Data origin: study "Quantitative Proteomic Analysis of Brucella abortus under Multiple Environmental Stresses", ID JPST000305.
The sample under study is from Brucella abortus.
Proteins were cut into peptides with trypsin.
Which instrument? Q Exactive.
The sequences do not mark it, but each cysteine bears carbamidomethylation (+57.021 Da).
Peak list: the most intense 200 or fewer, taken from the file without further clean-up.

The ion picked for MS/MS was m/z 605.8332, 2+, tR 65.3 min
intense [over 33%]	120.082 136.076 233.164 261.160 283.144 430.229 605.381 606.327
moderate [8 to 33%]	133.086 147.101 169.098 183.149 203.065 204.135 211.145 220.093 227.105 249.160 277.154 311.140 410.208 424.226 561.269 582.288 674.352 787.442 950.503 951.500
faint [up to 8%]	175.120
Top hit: FLYLIMPEGK
Match confidence: firm, 99%
Formula: C59H91N11O14S
Monoisotopic mass: 1209.6468 Da
Precursor mass error: +4.2 ppm
Share of listed intensity explained: 62%
Cleavages seen: 6 of 9
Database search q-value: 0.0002
From protein: Lipoprotein, hypothetical (BruAb1_0136, Q57FN5)
Residues: 79-88
Neutral mass: 1209.652 Da
Residues whose order the peaks leave open: F1-L2, P7-E8, G9-K10
Ions assigned: 120.082: imm. F; 136.076: imm. Y; 204.135: y2; 227.105: internal PE; 233.164: a2; 249.160: internal LY-CO; 261.160: b2; 277.154: internal LY; 424.226: b3; 430.229: y4; 561.269: y5; 674.352: y6; 787.442: y7; 950.503: y8; 951.500: y8 iso1